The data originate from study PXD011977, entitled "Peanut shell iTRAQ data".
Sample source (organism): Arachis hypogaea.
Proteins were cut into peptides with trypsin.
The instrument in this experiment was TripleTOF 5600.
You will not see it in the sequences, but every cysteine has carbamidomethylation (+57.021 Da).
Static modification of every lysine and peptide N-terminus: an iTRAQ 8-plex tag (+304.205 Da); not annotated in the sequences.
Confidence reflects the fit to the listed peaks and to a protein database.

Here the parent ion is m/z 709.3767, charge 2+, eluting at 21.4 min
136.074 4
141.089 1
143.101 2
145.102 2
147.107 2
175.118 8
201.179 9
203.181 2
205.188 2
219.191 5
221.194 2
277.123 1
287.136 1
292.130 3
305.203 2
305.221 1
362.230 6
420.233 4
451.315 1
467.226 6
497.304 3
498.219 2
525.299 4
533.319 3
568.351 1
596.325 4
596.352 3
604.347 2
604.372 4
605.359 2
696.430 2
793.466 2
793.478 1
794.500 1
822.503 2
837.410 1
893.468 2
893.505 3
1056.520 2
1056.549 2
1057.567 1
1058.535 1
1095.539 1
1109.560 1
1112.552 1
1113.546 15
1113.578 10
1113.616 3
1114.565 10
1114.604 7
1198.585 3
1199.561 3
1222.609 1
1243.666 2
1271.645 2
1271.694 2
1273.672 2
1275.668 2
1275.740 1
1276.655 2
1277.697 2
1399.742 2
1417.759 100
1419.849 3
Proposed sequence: GYALIEYER
Chance of being right: 0.99
Modifications: only the fixed ones
Precursor mass error: -11.8 ppm
Backbone bonds with an ion: 7 of 8
Precursor neutral mass: 1416.739 Da
Order not shown by the fragments: none
Interpreted peaks: y(1) at 175.118, y(3) at 467.226, y(7) at 893.468, y(8) at 1056.549, b(1) at 362.230, b(2) at 525.299, b(3) at 596.325, b(5) at 822.503, b(7) at 1114.604, b(8) at 1243.666, y(2)-NH3 at 287.136, a(2) at 497.304, a(3) at 568.351, precursor at 1417.759, Imm-Y at 136.074